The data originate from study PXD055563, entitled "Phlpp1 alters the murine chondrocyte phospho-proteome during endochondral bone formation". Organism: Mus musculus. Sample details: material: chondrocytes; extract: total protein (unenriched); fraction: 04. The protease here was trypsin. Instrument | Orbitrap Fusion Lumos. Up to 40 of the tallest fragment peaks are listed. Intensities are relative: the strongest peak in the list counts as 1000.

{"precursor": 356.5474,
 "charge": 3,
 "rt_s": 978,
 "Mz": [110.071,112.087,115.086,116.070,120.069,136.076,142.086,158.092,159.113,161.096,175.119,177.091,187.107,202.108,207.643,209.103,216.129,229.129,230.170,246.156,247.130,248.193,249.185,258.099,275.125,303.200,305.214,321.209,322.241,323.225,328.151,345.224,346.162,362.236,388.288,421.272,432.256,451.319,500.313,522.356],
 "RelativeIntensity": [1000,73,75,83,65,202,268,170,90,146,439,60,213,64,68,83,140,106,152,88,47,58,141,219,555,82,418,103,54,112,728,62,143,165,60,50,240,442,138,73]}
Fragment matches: 451.319 is y1; 522.356 is y2; 275.125 is b2; 346.162 is b3; 328.151 is b3-H2O; 247.130 is a2; 110.071 is imm. H; 305.214 is cleaved tag
Sequences that fit:
* HHAISAK[+304.2071]	high
Chemical formula: C41[13C]7H79N13[15N]2O12; Monoisotopic mass: 1066.6208 Da; Precursor mass error: -0.4 ppm; Share of listed intensity explained: 46%; Backbone bonds with an ion: 4 of 6; Protein's organism: Mus musculus; Precursor neutral mass: 1066.620 Da; Residues whose order the peaks leave open: I4-S5